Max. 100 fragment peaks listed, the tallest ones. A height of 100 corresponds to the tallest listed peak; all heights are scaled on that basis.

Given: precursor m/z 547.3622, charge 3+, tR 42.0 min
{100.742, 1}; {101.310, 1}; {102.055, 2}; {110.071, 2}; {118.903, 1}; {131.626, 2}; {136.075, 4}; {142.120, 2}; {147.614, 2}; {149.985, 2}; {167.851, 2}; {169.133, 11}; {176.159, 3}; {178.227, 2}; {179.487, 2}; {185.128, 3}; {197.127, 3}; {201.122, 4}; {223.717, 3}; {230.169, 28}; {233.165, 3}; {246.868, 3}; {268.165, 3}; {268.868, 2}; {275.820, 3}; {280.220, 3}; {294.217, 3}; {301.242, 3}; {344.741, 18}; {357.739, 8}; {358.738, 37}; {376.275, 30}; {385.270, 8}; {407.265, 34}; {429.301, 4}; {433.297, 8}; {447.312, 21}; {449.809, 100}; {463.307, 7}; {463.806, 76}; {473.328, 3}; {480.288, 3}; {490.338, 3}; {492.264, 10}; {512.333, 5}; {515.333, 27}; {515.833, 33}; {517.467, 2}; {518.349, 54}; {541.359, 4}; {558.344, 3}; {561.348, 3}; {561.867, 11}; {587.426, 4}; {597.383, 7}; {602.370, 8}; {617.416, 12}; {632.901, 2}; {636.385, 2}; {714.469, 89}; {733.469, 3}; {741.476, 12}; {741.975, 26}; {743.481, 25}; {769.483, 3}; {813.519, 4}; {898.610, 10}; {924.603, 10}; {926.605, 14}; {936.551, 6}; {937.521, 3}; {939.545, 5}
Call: [+229.1629]-K[+229.1629]EPIPVAAK[+229.1629]
Probability correct: 99%
Could also be: none in contention
Monoisotopic mass: 1639.0641 Da
Bonds covered: 8 of 8
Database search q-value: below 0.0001
Protein: peptide-methionine (S)-S-oxide reductase (MSRA, A0ABI7ZFZ3)
Residues: 39-47
Protein's organism: Felis catus
Observed mass: 1639.065 Da
Order not shown by the fragments: none
Fragment matches: imm(E) at 102.055; internal-PV-CO at 169.133; internal-PV at 197.127; cleaved tag at 230.169; internal-PVA at 268.165; b1 2+ at 294.217; y5 2+ at 357.739; b2 2+ at 358.738; y1 at 376.275; b3 2+ at 407.265; y2-H2O at 429.301; y2 at 447.312; b4 2+ at 463.806; b5 2+ at 512.333; y3 at 518.349; prec-H2O 3+ at 541.359; b6 2+ at 561.867; b1 at 587.426; b7 2+ at 597.383; y4 at 617.416; b8 2+ at 632.901; y5 at 714.469; b3 at 813.519; a4 at 898.610; y7 at 924.603; b4 at 926.605

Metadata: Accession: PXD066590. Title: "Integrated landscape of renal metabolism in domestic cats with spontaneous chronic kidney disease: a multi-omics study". Source species: Felis catus. The enzyme used for digestion was trypsin. The instrument in this experiment was Orbitrap Fusion Lumos.